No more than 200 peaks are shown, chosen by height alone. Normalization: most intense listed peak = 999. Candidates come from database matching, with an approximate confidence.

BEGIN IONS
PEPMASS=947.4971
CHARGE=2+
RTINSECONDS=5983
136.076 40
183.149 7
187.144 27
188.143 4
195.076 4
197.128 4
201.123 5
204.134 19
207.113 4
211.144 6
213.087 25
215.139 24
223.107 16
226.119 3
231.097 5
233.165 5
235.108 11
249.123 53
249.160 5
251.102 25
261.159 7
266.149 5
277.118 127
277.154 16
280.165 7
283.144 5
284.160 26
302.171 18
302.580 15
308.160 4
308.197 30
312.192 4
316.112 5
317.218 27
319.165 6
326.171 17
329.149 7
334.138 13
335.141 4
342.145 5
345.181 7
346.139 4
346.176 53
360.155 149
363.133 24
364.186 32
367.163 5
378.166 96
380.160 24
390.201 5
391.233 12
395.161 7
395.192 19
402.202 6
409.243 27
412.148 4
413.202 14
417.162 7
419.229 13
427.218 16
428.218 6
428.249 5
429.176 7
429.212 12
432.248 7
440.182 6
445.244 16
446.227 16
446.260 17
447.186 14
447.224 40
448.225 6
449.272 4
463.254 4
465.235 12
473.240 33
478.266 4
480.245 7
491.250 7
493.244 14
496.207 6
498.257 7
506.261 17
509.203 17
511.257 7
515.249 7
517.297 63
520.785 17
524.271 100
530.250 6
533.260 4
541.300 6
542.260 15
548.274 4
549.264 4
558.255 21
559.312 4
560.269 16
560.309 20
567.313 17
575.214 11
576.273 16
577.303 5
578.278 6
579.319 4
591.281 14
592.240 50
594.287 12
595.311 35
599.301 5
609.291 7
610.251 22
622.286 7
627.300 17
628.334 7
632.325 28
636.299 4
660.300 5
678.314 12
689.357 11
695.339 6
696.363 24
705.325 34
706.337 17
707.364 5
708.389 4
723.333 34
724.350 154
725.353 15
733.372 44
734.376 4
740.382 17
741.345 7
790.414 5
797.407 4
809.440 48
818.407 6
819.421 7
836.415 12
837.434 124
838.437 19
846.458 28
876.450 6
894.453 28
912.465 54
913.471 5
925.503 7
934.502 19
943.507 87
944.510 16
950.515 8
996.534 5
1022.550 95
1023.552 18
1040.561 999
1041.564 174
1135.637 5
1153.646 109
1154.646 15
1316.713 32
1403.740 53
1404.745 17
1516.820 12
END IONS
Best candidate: unknown

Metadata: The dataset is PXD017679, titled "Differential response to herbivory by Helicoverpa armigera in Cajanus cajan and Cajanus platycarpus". The sample under study is from Cajanus cajan. Sample conditions: material: leaf. The digesting enzyme was trypsin. The instrument used was Q Exactive HF.